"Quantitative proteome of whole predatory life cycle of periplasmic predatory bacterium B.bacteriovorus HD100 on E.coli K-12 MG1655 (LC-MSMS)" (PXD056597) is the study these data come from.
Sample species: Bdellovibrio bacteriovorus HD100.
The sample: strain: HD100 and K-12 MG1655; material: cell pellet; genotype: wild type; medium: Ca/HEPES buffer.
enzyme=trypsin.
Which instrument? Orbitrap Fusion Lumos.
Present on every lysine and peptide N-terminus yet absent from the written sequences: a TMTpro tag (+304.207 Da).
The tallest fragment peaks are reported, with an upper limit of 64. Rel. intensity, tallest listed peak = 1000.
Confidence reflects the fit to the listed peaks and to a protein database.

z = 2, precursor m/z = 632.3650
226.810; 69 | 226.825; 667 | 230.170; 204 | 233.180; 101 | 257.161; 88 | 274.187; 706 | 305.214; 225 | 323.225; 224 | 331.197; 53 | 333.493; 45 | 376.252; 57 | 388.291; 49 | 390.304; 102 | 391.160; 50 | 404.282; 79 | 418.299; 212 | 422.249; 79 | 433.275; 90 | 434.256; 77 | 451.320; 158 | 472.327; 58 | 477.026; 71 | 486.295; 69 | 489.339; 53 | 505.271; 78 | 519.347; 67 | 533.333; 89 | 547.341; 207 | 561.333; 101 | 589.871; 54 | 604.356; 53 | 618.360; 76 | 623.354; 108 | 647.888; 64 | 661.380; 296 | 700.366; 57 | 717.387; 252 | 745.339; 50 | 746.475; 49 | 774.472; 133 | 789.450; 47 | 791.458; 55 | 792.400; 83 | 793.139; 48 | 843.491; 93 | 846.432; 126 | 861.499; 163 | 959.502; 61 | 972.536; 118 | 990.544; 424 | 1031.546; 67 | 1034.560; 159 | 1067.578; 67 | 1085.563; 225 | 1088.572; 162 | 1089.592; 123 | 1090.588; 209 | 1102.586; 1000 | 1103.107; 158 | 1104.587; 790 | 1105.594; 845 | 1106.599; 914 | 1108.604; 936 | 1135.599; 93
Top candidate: IENLSEVR (confident)
Mods: only the fixed ones; Molecular formula: C48[13C]7H95N13[15N]2O18; Monoisotopic mass: 1262.7155 Da; Matched intensity: 28%; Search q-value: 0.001; Organism: Bdellovibrio bacteriovorus; Precursor neutral mass: 1262.715 Da; Order not fixed by the main ion series: V7-R8
Interpreted peaks: 257.161 is y2-NH3, 274.187 is y2, 305.214 is cleaved tag, 390.304 is a1, 418.299 is b1, 519.347 is a2, 547.341 is b2, 623.354 is p-H2O++, 661.380 is b3, 700.366 is y6-NH3, 717.387 is y6, 746.475 is a4, 774.472 is b4, 843.491 is b5-H2O, 846.432 is y7, 861.499 is b5, 972.536 is b6-H2O, 990.544 is b6